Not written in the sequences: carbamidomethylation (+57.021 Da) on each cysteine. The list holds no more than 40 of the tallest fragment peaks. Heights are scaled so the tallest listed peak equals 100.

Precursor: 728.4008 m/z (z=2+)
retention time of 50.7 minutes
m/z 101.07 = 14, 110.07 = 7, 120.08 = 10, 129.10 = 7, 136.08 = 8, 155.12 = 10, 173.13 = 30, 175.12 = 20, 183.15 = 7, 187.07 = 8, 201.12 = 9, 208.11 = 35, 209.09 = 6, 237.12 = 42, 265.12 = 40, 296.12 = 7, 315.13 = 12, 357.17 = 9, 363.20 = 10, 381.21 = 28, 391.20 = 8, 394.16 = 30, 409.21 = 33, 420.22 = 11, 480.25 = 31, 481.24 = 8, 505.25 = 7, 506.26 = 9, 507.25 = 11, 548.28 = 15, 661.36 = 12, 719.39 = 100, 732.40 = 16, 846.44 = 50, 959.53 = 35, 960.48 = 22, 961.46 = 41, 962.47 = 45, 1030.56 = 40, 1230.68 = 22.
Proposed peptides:
1) QPSIAINAIQASSR	confident, 99%
PTMs: none | Error: +2.0 ppm | Intensity explained: 56% | Bonds covered: 9 of 13 | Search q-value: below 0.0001 | From protein: Peptidase, M20 (Glutamate carboxypeptidase) family (MXAN_6011, Q1CZM7) | Position in protein: 303-316 | Taxon: Myxococcus xanthus | Measured neutral mass: 1454.787 Da | Order not fixed by the main ion series: Q1-P2, S3-I4, A11-S13
Annotation:
m/z 101.07 = 14 "a1", 110.07 = 7 "unknown", 120.08 = 10 "unknown", 129.10 = 7 "unknown", 136.08 = 8 "unknown", 155.12 = 10 "unknown", 173.13 = 30 "internal SI-CO", 175.12 = 20 "y1", 183.15 = 7 "unknown", 187.07 = 8 "unknown", 201.12 = 9 "internal SI", 208.11 = 35 "b2-H2O", 209.09 = 6 "b2-NH3", 237.12 = 42 "unknown", 265.12 = 40 "unknown", 296.12 = 7 "b3-NH3", 315.13 = 12 "unknown", 357.17 = 9 "unknown", 363.20 = 10 "unknown", 381.21 = 28 "unknown", 391.20 = 8 "unknown", 394.16 = 30 "unknown", 409.21 = 33 "b4-NH3", 420.22 = 11 "y4", 480.25 = 31 "b5-NH3", 481.24 = 8 "unknown", 505.25 = 7 "unknown", 506.26 = 9 "unknown", 507.25 = 11 "unknown", 548.28 = 15 "y5", 661.36 = 12 "y6", 719.39 = 100 "parent-H2O++", 732.40 = 16 "y7", 846.44 = 50 "y8", 959.53 = 35 "y9", 960.48 = 22 "unknown", 961.46 = 41 "unknown", 962.47 = 45 "unknown", 1030.56 = 40 "y10", 1230.68 = 22 "y12".

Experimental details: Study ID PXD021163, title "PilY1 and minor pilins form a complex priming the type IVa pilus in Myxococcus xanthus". This one is from Myxococcus xanthus DK 1622. Experimental condition: strain: DK1622 derivative. Enzyme: trypsin. The spectra were recorded on Q Exactive.